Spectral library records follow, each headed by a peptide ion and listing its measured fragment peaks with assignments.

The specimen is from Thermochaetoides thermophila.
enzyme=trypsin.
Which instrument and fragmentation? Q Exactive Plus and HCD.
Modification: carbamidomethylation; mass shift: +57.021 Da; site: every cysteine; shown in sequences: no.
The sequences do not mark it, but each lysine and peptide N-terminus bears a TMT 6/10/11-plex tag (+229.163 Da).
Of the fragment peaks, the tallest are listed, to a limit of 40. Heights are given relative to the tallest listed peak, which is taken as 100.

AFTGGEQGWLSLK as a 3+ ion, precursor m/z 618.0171
132.080 3
159.091 62 imm(W)
187.071 4 internal-GE
187.086 3
216.113 6 internal-GW-CO
230.169 13 tag ion
244.107 8 internal-GW
263.138 5
376.275 42 y1
396.706 6
448.275 6 b2
480.241 3
489.247 15
489.358 29 y2
523.344 4
549.322 10 b3
558.380 3 y3-H2O
559.284 3
575.387 4
576.390 100 y3
582.286 6
606.343 13 b4
663.365 20 b5
671.466 3 y4-H2O
689.475 52 y4
764.413 8 a6
792.407 30 b6
860.412 4
875.554 5 y5
892.472 4 a7
893.564 3
920.466 24 b7
932.575 7 y6
960.465 5 b8-NH3
976.485 3
977.487 74 b8
1080.593 6
1135.573 6 a9
1147.592 3
1163.567 9 b9
ID confidence: firm, 99%

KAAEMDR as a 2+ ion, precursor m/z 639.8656
112.086 4 imm(R-NH3)
155.126 6
158.136 5
173.465 14
175.118 100 y1
230.170 23 tag ion
248.180 16
353.182 4
421.185 25 y3
429.776 5 b4^2+
512.316 6
552.809 41 b6^2+
561.309 5
561.815 18
562.807 5
587.427 12 b1
600.843 4
609.351 4
609.848 39
618.853 4
621.265 5 y5
630.858 52 parent-H2O^2+
631.354 98 parent-NH3^2+
692.305 11 y6
729.501 5 b3
830.550 7 a4
858.544 28 b4
947.485 7
950.492 10
989.587 6 b5
1049.564 9
1061.564 5
1063.569 4
1103.594 15
1104.609 93 b6
1106.578 14
1120.591 29
1121.595 85
1123.605 79
1124.604 89
ID confidence: firm, 99%